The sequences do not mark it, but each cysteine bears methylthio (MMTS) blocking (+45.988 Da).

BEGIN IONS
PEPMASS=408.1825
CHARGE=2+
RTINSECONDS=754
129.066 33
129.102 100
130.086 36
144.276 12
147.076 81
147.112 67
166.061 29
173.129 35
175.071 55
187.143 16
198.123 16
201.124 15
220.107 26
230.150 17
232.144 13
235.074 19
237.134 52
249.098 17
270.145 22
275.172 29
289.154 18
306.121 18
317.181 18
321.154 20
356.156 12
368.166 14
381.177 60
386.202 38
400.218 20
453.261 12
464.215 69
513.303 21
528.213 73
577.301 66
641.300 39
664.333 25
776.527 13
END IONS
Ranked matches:
- SSLM(+15.99)SM(+15.99)K - good, 90%
Calculated monoisotopic mass: 814.3565 Da; Bond coverage: 4 of 6; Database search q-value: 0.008; Protein: Cellulose synthase (AXG93_702s1210, A0A176W919); Protein's organism: Marchantia polymorpha; Order taken from the database: S5-M6
Fragment assignments: 129.102 -> y1-H2O, 130.086 -> y1-NH3, 147.076 -> a2, 147.112 -> y1, 175.071 -> b2, 230.150 -> y2-CH4SO, 270.145 -> b3-H2O, 289.154 -> y5-CH4SO++, 317.181 -> y3-CH4SO, 321.154 -> y5++, 356.156 -> y6-NH3++, 381.177 -> y3, 464.215 -> y4-CH4SO, 528.213 -> y4, 577.301 -> y5-CH4SO, 641.300 -> y5, 664.333 -> y6-CH4SO

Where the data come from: Organism: Marchantia polymorpha. Proteolytic enzyme: trypsin. MS instrument: Orbitrap Exploris 480 | fragmentation: HCD.